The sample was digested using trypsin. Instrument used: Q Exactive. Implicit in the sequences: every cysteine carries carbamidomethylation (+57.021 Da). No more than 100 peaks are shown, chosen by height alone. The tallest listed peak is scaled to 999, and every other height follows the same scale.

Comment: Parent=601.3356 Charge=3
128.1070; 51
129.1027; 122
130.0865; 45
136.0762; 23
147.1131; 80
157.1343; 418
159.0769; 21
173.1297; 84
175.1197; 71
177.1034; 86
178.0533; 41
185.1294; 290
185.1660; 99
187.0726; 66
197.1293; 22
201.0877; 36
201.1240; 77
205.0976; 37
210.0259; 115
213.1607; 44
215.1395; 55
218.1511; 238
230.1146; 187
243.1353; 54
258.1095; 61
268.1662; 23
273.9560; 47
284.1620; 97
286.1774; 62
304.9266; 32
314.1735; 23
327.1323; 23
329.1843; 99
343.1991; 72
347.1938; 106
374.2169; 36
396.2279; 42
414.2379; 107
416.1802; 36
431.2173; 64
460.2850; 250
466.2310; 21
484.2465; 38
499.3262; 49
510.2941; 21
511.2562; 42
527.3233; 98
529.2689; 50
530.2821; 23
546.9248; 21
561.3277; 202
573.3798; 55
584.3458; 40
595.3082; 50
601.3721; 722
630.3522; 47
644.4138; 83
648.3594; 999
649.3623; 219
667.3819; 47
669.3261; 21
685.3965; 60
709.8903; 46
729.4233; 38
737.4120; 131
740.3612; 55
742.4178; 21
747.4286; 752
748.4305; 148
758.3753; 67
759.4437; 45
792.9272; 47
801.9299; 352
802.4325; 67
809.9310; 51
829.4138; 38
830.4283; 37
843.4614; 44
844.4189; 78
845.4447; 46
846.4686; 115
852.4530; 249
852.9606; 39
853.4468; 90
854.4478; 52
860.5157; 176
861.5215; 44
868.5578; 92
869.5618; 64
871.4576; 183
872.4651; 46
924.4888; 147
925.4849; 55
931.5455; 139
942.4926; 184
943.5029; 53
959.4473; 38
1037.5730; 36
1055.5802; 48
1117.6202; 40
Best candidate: AITQLGTGEALVSTLEAK (99%)
Molecular formula: C78H136N20O28 | Calculated mass: 1800.9833 Da | Mass error: +0.9 ppm | Cleavages seen: 16 of 17 | Residues whose order the peaks leave open: A1-I2
Peak annotations: 648.3594 = y6, 747.4286 = y7, 157.1343 = a2, 185.1294 = b2, 460.2850 = y4, 218.1511 = y2, 649.3623 = y6 isotope, 561.3277 = y5, 230.1146 = int TQ, 942.4926 = b10, 871.4576 = b9, 860.5157 = y8, 748.4305 = y7 isotope, 924.4888 = b10-H2O, 931.5455 = y9, 129.1027 = y1-H2O, 414.2379 = b4, 347.1938 = y3, 185.1660 = int LV-CO, 329.1843 = y3-H2O, 527.3233 = b5, 147.1131 = y1, 201.1240 = y2-NH3, 343.1991 = int ITQ, 187.0726 = int GE, 431.2173 = int STLE, 286.1774 = b3, 258.1095 = int GEA, 685.3965 = b7, 215.1395 = int IT, 925.4849 = b10-H2O isotope, 243.1353 = int LE, 943.5029 = b10 isotope, 499.3262 = a5, 1055.5802 = b11, 667.3819 = b7-H2O, 630.3522 = y6-H2O, 872.4651 = b9 isotope, 130.0865 = y1-NH3, 213.1607 = int LV, 861.5215 = y8 isotope, 843.4614 = a9, 396.2279 = b4-H2O, 584.3458 = b6, 1117.6202 = y11, 729.4233 = y7-H2O, 201.0877 = int EA, 1037.5730 = b11-H2O, 374.2169 = y7^2, 268.1662 = b3-H2O, 314.1735 = int EAL, 197.1293 = int IT-H2O, 742.4178 = b8, 510.2941 = b5-NH3, 159.0769 = int GT
Probably mixed in: VTEADRTAISDAITALR [z=3] - 175.1197 = y1, 573.3798 = y5, 644.4138 = y6, 759.4437 = y7, 844.4189 = b8, 846.4686 = y8